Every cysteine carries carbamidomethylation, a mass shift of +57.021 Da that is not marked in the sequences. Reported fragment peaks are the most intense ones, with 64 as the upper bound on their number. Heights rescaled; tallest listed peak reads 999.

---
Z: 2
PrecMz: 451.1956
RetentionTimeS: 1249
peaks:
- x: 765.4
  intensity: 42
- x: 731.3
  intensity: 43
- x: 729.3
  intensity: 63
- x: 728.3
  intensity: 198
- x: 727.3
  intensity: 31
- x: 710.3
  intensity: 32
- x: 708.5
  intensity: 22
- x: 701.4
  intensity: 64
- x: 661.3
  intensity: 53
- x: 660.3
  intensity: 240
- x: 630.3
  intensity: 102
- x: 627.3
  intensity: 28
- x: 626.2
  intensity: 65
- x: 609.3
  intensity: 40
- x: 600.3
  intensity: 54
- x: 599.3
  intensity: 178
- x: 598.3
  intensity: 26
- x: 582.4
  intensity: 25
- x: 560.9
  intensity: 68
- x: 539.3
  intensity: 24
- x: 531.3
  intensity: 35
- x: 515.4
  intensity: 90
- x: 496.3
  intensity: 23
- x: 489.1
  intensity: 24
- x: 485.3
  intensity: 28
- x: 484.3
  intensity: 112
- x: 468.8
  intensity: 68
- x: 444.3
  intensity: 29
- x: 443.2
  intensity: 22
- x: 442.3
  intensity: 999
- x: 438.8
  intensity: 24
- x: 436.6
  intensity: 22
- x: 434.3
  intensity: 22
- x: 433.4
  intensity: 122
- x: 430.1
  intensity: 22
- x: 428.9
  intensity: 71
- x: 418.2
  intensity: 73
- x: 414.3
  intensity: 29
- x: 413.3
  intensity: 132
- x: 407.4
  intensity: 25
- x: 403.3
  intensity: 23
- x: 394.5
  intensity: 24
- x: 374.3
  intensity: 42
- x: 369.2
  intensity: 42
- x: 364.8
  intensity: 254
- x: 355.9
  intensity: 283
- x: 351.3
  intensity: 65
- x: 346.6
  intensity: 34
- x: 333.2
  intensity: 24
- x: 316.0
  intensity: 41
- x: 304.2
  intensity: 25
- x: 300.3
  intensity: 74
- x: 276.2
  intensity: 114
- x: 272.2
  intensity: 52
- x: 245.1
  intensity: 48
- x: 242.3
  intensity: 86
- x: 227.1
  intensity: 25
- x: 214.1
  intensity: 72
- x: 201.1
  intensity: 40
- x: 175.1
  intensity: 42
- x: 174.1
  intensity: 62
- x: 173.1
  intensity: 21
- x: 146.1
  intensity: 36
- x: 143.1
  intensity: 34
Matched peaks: 175.1 = y1 +R | 276.2 = y2 +T | 413.3 = y3 +H | 484.3 = y4 +A | 599.3 = y5 +D | 728.3 = y6 +E | 364.8 = y6++ | 174.1 = b1 +(ac)-M | 418.2 = b3 +ED | 489.1 = b4 +A | 626.2 = b5 +H | 727.3 = b6 +T | 355.9 = y6-H2O++ | 146.1 = a1 | 442.3 = precursor-H2O++ | 414.3 = y3 M+1 | 485.3 = y4 M+1 | 600.3 = y5 M+1 | 627.3 = b5 M+1 | 729.3 = y6 M+1
Candidates:
* (ac)-MEDAHTR	0.99
PTMs: acetylation on the N-terminus
Chemical formula: C35H56N12O14S
Explained intensity: 57%
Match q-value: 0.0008
Residues whose order the peaks leave open: none

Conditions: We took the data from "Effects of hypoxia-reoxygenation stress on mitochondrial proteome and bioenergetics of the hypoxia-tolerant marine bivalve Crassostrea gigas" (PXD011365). The sample originates from Magallana gigas. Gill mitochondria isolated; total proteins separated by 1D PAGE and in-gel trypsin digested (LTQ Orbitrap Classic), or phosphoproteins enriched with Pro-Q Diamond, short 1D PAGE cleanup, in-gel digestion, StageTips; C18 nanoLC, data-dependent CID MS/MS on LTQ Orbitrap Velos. Recorded for this sample: material: gill mitochondria; extract: phosphoprotein-enriched mitochondrial proteins. The proteins were cleaved with trypsin. Which fragmentation method? CID. The fragment scans are low resolution (about ±0.5 m/z).